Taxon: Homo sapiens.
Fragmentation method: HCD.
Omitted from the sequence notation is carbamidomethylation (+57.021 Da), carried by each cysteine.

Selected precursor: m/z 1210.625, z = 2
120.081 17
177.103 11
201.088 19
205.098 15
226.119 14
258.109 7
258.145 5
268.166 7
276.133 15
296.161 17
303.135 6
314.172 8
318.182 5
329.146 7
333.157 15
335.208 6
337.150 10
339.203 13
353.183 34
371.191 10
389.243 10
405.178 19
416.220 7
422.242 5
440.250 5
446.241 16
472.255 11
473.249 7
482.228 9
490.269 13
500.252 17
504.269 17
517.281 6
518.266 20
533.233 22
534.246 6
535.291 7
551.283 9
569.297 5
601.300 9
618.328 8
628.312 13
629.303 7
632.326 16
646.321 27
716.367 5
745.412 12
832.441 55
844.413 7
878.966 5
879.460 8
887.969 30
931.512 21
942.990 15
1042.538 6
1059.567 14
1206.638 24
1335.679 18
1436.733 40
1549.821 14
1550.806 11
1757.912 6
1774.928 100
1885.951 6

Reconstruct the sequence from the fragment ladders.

From precursor m/z 1210.625 and charge 2+, the neutral mass comes to 2419.235 Da.

From a start of water plus a proton (19.018), the y ions read from the C-terminal end:
y ion 389.243: +370.225 = an unassigned stretch
y ion 504.269: +115.026 = D
y ion 632.326: +128.057 = Q
y ion 745.412: +113.086 = L/I
y ion 832.441: +87.029 = S
y ion 931.512: +99.071 = V
y ion 1059.567: +128.055 = Q
y ion 1206.638: +147.071 = F
y ion 1335.679: +129.041 = E
y ion 1436.733: +101.054 = T
y ion 1549.821: +113.088 = L/I
y ion 1774.928: +225.107 = a mass that would fit P + Q
MH+ minus the last y ion: 645.31 = an unassigned stretch

Series: b; read from: N-terminus; start: a proton (1.007):
b2 201.088: +200.081 = a mass that would fit A + E
b3 314.172: +113.084 = L/I
b4 371.191: +57.019 = G
b5 518.266: +147.075 = F
b6 646.321: +128.055 = Q

From these steps alone: (200.081 Da)LGFQ(225.107 Da)LTEFQVSLQD(370.225 Da). Read L as L or I.

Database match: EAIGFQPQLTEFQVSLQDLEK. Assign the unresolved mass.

200.081 Da is EA, whose residues add up to 200.080.
225.107 Da is PQ, whose residues add up to 225.111.
370.225 Da is LEK, whose residues add up to 370.222.
The whole peptide comes to 2419.227 Da, against 2419.235 measured.

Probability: 0.99
Fragment matches: {"imm(F)": 120.08, "int. GF-28": 177.10, "b2": 201.09, "int. GF": 205.10, "int. QP": 226.12, "y2-18": 258.15, "int. FQ": 276.13, "b3-18": 296.16, "b3": 314.17, "int. IGF": 318.18, "int. GFQ": 333.16, "int. PQL": 339.20, "b4-18": 353.18, "b4": 371.19, "y3": 389.24, "int. EFQ": 405.18, "int. PQLT": 440.25, "int. IGFQ": 446.24, "a5": 490.27, "b5-18": 500.25, "y4": 504.27, "b5": 518.27, "int. PQLTE": 569.30, "a6": 618.33, "b6-18": 628.31, "b6-17": 629.30, "y5": 632.33, "b6": 646.32, "int. PQLTEF": 716.37, "y6": 745.41, "y7": 832.44, "y15-18^2+": 878.97, "y15-17^2+": 879.46, "y15^2+": 887.97, "y8": 931.51, "y16-18^2+": 942.99, "y9-17": 1042.54, "y9": 1059.57, "y10": 1206.64, "y11": 1335.68, "y12": 1436.73, "y13": 1549.82, "y15-17": 1757.91, "y15": 1774.93, "y16-17": 1885.95}